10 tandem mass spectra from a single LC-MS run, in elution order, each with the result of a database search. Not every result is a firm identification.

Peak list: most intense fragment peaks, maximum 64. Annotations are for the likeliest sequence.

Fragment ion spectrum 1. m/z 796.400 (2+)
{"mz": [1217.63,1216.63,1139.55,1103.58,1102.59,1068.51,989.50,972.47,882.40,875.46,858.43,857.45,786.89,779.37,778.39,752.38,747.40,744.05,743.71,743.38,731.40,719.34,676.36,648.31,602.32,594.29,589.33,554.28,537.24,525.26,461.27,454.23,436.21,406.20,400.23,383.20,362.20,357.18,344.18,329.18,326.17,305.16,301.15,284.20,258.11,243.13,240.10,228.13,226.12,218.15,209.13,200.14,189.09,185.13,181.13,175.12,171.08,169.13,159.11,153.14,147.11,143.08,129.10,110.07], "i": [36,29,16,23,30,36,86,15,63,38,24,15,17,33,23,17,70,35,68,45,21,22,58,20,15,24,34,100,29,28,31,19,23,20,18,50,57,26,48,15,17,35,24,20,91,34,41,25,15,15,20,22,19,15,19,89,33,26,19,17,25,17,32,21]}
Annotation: y1 +K 147.11, y2 +A 218.15, y4 +GS 362.20, y5 +V 461.27, y7 +GA 589.33, y8 +S 676.36, y9 +A 747.40, y10 +Q 875.46, y11 +N 989.50, y12 +L 1102.59, b2 +ST 189.09, y1-18 129.10, y2-18 200.14, y10-18 857.45, y10-17 858.43, y11-17 972.47, b2-18 171.08, b3-18 258.11, b4-18 357.18, int. GAV 228.13
Proposed sequence: STSVN(+0.98)LNQASGAVGSAK [65%]; STSVNLNQASGAVGSAK via the M+1 peak [30%]
Protein match: HEAT repeat-containing protein 5B (HEATR5B, Q9P2D3)

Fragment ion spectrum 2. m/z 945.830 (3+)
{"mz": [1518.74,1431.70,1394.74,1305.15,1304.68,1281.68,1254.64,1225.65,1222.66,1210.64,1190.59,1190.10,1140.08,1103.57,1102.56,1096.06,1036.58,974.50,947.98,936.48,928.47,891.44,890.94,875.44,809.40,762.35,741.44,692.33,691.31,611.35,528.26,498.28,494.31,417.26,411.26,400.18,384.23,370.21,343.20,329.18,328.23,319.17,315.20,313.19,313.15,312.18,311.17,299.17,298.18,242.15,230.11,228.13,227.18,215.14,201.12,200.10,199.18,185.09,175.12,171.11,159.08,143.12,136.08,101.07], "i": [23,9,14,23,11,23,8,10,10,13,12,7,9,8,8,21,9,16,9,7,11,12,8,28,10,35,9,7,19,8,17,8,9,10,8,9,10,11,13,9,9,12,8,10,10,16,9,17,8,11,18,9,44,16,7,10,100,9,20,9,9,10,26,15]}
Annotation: y1 +R 175.12, y2 +H 312.18, y4 +SE 528.26, y5 +Y 691.31, y6 +A 762.35, y7 +I 875.44, y8 +V 974.50, y9 +Q 1102.56, y13 1431.70, y14 +S 1518.74, y15^2+ +V 809.40, y16^2+ +Y 890.94, y20^2+ 1096.06, y22^2+ +TS 1190.10, b2 +LI 227.18, b3 +T 328.23, a2 199.18, int. TG 159.08, int. SP 185.09, int. TV 201.12, int. IT 215.14, int. QV 228.13, int. TQ 230.11, int. PTV 298.18, int. TQV-18 311.17, int. TQV 329.18, int. ITGA 343.20, Imm-Q 101.07, Imm-Y 136.08, y16^2+ iso1 891.44, y22^2+ iso1 1190.59
Proposed sequence: LITGATSPTVLYVSGGNTQVIAYSEHR via the M+1 peak [90%]
PTMs: none
Theoretical neutral mass: 2833.4610 Da
Protein match: tRNA N6-adenosine threonylcarbamoyltransferase (OSGEP, Q9NPF4)
Residues the ladder does not order: G4-A5, T6-S7, P8-L11, G15-T18, S24-E25

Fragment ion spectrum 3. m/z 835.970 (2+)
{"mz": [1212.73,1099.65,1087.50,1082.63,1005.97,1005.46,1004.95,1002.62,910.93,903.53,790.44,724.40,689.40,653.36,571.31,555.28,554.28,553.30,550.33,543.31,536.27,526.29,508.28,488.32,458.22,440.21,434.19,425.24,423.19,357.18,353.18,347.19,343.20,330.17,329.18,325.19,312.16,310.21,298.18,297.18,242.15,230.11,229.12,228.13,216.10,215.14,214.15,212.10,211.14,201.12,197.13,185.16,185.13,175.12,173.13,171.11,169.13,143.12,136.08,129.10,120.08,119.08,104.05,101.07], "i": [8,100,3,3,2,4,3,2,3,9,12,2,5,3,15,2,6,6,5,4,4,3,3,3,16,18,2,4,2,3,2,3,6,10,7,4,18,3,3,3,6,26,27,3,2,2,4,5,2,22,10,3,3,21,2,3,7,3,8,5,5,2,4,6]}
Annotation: y1 +R 175.12, y4 +TIV 488.32, y6 +SN 689.40, y7 +T 790.44, y8 +I 903.53, y10 +PV 1099.65, y10^2+ 550.33, y11 +L 1212.73, b2 +DL 229.12, b3 +T 330.17, b4 +Q 458.22, b5 +L 571.31, y10-17 1082.63, b3-18 312.16, b4-18 440.21, b5-18 553.30, b5-17 554.28, a2 201.12, a5 543.31, int. PV-28 169.13, int. PV 197.13, int. LP 211.14, int. TQ-18 212.10, int. QL-28 214.15, int. LT 215.14, int. NT 216.10, int. TQ 230.11, int. QL 242.15, int. LPV 310.21, int. LTQ-18 325.19, int. NTI 329.18, int. LTQ 343.20, Imm-Q 101.07
Proposed sequence: DLTQLPVITSNTIVR via the M+1 peak [90%]
PTMs: none
Theoretical neutral mass: 1668.9410 Da
Protein match: Protein transport protein Sec24B (SEC24B, O95487)
Residues the ladder does not order: D1-L2, P6-V7, S10-N11, T12-V14

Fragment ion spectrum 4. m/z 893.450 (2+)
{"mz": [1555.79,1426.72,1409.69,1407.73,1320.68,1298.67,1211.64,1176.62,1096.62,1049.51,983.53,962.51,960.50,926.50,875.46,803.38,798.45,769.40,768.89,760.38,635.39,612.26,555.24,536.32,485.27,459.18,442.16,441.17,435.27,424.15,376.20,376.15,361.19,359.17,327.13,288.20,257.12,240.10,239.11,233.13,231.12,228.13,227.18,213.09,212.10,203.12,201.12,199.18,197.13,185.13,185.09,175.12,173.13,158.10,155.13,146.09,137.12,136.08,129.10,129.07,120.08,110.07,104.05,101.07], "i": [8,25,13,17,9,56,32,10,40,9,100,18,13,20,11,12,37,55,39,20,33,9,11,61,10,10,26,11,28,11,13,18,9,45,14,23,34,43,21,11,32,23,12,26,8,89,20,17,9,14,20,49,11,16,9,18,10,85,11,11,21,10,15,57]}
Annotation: y1 +R 175.12, y2 +L 288.20, y3 +F 435.27, y4 +T 536.32, y5 +V 635.39, y6 +Y 798.45, y7 +Q 926.50, y8 +G 983.53, y9 +L 1096.62, y10 +D 1211.64, y11 +S 1298.67, y12 +Q 1426.72, b2 +MV 231.12, b3 +Q 359.17, y13-18^2+ 768.89, a2 203.12, int. VT-28 173.13, int. VT 201.12, int. VQ 228.13, int. QQ 257.12, int. QQSD 459.18, Imm-Q 101.07, Imm-M 104.05, Imm-F 120.08, Imm-Y 136.08, y13-18^2+ iso1 769.40
Proposed sequence: MVQQSDLGQYVTFLR via the M+1 peak [90%]
PTMs: none
Theoretical neutral mass: 1783.8927 Da
Protein match: Alpha-1,3/1,6-mannosyltransferase ALG2 (ALG2, Q9H553)
Residues the ladder does not order: M1-V2

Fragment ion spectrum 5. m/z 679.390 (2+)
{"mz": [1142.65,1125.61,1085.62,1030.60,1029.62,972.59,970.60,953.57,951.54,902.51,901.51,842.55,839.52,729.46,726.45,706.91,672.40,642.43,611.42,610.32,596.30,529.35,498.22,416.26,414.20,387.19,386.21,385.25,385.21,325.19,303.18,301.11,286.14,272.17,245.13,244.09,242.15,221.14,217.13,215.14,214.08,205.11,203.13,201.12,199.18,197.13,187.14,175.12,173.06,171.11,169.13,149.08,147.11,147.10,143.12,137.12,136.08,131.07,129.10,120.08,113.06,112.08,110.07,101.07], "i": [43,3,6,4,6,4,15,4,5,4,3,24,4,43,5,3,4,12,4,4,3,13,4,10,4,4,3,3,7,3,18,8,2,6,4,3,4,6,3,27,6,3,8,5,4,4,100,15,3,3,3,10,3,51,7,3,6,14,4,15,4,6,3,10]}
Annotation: y1 +R 175.12, y3 +GA 303.18, y4 +L 416.26, y5 +L 529.35, y6 +L 642.43, y7 +S 729.46, y8 +L 842.55, y9 +Q 970.60, y11 +GD 1142.65, b2 +TL 215.14, b4 +GD 387.19, y9-17 953.57, b2-18 197.13, b5-17 498.22, b6-18 610.32, a2 187.14, int. LG-28 143.12, int. LG 171.11, int. GD 173.06, int. LS 201.12, int. QL 242.15, int. DQ 244.09, int. LGD 286.14, int. GDQ 301.11, int. LGDQ 414.20, Imm-Q 101.07
Proposed sequence: TLGDQLSLLLGAR via the M+1 peak [90%]
PTMs: none
Theoretical neutral mass: 1355.7773 Da
Protein match: C-type mannose receptor 2 (MRC2, Q9UBG0)
Residues the ladder does not order: T1-L2, G3-D4, G11-A12

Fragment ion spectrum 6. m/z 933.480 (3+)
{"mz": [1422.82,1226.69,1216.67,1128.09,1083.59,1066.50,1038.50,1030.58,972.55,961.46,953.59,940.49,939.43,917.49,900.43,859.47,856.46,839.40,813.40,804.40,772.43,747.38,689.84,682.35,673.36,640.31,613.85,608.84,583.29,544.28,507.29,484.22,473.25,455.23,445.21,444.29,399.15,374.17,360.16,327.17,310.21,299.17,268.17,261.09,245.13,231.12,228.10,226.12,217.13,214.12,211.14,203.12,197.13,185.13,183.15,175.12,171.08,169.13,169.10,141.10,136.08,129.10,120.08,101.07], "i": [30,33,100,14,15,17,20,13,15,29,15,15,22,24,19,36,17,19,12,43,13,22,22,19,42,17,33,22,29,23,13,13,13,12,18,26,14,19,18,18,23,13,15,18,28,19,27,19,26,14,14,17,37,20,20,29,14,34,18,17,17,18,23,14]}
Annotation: y1 +R 175.12, y4 +IGV 444.29, y7 +GGD 673.36, y8 +V 772.43, y9 +S 859.47, y10 +L 972.55, y12 +PF 1216.67, y12^2+ 608.84, y22^2+ 1128.09, b2 +VM 231.12, b3 +E 360.16, b4 +L 473.25, b5 +A 544.28, b9 900.43, a2 203.12, int. VGG 214.12, int. PAG 226.12, int. PTQ 327.17, int. MEL 374.17, Imm-Q 101.07, Imm-F 120.08
Proposed sequence: VMELAPAGMPTQQ(+0.98)QVPFLSVGGDIGVR [25%]; VMELAPAGMPTQQQ(+0.98)VPFLSVGGDIGVR [25%]; VMELAPAGMPTQ(+0.98)QQVPFLSVGGDIGVR [20%]; VMELAPAGMPTQQQVPFLSVGGDIGVR via the M+1 peak [20%]
Protein match: eEF1A lysine and N-terminal methyltransferase (METTL13, Q8N6R0)

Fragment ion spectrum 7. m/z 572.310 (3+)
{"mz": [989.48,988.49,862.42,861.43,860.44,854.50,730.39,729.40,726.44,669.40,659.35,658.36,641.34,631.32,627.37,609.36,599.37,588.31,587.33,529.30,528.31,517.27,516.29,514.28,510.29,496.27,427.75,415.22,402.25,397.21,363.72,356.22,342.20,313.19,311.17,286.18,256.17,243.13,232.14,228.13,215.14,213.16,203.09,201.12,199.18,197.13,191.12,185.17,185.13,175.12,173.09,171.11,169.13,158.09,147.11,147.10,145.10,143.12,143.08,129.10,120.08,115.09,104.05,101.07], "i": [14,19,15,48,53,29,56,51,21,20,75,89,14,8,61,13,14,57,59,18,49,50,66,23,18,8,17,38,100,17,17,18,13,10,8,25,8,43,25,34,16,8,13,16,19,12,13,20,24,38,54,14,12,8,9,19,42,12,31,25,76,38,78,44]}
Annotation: y1 +R 175.12, y2 +G 232.14, y4 +GI 402.25, y5 +N(+0.98) 517.27, y6 +A 588.31, y7 +A 659.35, y8 +A 730.39, y9 +M 861.43, y10 +Q 989.48, b2 +TA 173.09, b3 +I 286.18, b4 +E 415.22, b5 +I 528.31, b6 +V 627.37, b7 +V 726.44, b8 +Q 854.50, y1-17 158.09, b4-18 397.21, b5-18 510.29, b6-18 609.36, a2 145.10, a6 599.37, int. AA-28 115.09, int. AA 143.08, int. GI-28 143.12, int. GI 171.11, int. AI 185.13, int. IV-28 185.17, int. MA 203.09, int. IV 213.16, int. IE-28 215.14, int. VQ 228.13, int. IE 243.13, int. EIV 342.20, int. IEI 356.22, Imm-Q 101.07, Imm-M 104.05
Proposed sequence: TAIEIVVQMAAAN(+0.98)GIGR [90%]; TAIEIVVQMAAANGIGR via the M+1 peak [5%]
PTMs: deamidation on N13
Theoretical neutral mass: 1713.9084 Da
Protein match: Phosphoglucomutase-like protein 5 (PGM5, Q15124)
Residues the ladder does not order: T1-A2, G14-I15

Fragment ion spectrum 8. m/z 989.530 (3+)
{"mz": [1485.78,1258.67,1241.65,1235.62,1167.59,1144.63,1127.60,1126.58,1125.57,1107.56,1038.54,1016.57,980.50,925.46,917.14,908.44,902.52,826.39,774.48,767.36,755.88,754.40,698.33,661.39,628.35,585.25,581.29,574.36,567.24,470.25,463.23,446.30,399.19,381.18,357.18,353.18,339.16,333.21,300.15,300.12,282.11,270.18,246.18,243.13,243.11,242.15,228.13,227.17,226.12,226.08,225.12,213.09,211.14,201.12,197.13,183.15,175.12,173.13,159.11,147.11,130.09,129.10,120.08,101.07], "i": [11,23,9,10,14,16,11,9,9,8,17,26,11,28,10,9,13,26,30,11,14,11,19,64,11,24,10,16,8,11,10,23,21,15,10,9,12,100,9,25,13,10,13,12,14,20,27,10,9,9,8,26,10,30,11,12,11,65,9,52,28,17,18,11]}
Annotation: y1 +K 147.11, y2 +V 246.18, y3 +S 333.21, y4 +I 446.30, y5 +Q 574.36, y6 +S 661.39, y7 +I 774.48, y8 +Q 902.52, y9 +N 1016.57, y10 +Q 1144.63, y11 +N 1258.67, y13 +NL 1485.78, b2 +SI 201.12, b11 1125.57, y1-18 129.10, y1-17 130.09, y10-17 1127.60, y11-17 1241.65, b6-18 581.29, b8-18 767.36, b11-18 1107.56, a2 173.13, a3 270.18, int. IP-28 183.15, int. IP 211.14, int. PD 213.09, int. EL-18 225.12, int. QV 228.13, int. LQ 242.15, int. NQ 243.11, int. EL 243.13, int. PDS-18 282.11, int. PDS 300.12, int. GEL 300.15, int. ELN-18 339.16, int. ELN 357.18, int. PDSV 399.19, int. PDSVGE 585.25, Imm-Q 101.07
Proposed sequence: SIPDSVGELQVIELNLNQNQISQISVK via the M+1 peak [80%]; SIPDSVGELQVIELN(+0.98)LNQNQISQISVK [10%]
Protein match: Leucine-rich repeat-containing protein 57 (LRRC57, Q8N9N7)

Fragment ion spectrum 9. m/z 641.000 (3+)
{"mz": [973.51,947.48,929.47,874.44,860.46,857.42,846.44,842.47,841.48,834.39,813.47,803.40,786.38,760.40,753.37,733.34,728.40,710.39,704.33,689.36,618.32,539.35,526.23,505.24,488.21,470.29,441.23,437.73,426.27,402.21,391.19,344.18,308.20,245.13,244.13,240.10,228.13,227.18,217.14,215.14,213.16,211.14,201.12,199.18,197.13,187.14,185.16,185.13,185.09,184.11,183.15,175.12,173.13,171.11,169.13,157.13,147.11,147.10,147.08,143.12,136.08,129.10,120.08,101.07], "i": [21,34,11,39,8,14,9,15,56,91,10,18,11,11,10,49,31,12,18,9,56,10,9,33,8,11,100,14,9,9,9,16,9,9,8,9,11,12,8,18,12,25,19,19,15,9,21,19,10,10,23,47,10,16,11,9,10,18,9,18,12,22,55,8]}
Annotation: y1 +R 175.12, y3 +SE 391.19, y4 +N 505.24, y5 +I 618.32, y6 +D 733.34, y7 +T 834.39, y8 +L 947.48, b6 704.33, b7 +V 803.40, b8 +A 874.44, b9 +V 973.51, y4-17 488.21, y8-18 929.47, y15-17^2+ 846.44, b7-17 786.38, b8-17 857.42, a2 184.11, int. VA-28 143.12, int. VA 171.11, int. VL-28 185.16, int. LT-28 187.14, int. LT-18 197.13, int. VL 213.16, int. LT 215.14, int. IN 228.13, int. PPTFFV 689.36, Imm-F 120.08
Proposed sequence: NPPTFFVAVLTDINSER via the M+1 peak [90%]
PTMs: none
Theoretical neutral mass: 1918.9789 Da
Protein match: Myotubularin-related protein 5 (SBF1, O95248)
Residues the ladder does not order: N1-F6, S15-E16

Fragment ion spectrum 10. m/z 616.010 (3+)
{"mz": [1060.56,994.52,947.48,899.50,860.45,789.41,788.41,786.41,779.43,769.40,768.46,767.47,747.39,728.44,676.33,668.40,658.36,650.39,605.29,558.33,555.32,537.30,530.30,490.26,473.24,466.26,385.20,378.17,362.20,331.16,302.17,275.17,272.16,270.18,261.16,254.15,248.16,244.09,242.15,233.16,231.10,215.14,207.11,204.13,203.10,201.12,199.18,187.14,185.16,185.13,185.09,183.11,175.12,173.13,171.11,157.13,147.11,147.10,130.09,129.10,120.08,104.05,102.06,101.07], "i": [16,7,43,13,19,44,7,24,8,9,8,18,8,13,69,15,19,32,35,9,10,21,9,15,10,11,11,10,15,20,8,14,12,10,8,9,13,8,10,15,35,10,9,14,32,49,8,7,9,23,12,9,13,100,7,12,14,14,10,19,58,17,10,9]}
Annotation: y1 +K 147.11, y2 +G 204.13, y3 +A 275.17, y4 +S 362.20, y5 +Q 490.26, y6 +D 605.29, y7 +A 676.33, y8 +L 789.41, y9 +A 860.45, y10 +S 947.48, y11 +I 1060.56, b2 +SL 201.12, b3 +T 302.17, y1-18 129.10, y1-17 130.09, y5-17 473.24, b2-18 183.11, b4-18 385.20, b6-18 555.32, b7-18 668.40, b8-18 767.47, a2 173.13, int. AL-28 157.13, int. LG 171.11, int. TT-18 185.09, int. AL 185.13, int. LT-28 187.14, int. TT 203.10, int. LT 215.14, int. DQ 244.09, int. TLG-18 254.15, int. GLV 270.18, int. TLG 272.16, Imm-Q 101.07
Proposed sequence: SLTTLGLVISALADQSAGK via the M+1 peak [90%]
PTMs: none
Theoretical neutral mass: 1844.0255 Da
Protein match: Kinesin-like protein KIF13B (KIF13B, Q9NQT8)
Residues the ladder does not order: S1-L2, T4-V8

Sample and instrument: Biological source: Homo sapiens. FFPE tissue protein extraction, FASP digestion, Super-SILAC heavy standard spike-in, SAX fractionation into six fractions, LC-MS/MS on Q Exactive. Recorded for this sample: material: prostate tissue, formalin-fixed paraffin-embedded; method: Super-SILAC spike-in standard, SAX fractionation, Q Exactive; extract: whole cell protein extract, FASP digest. Enzymatic digestion was performed using trypsin. For these spectra the fragmentation method was HCD.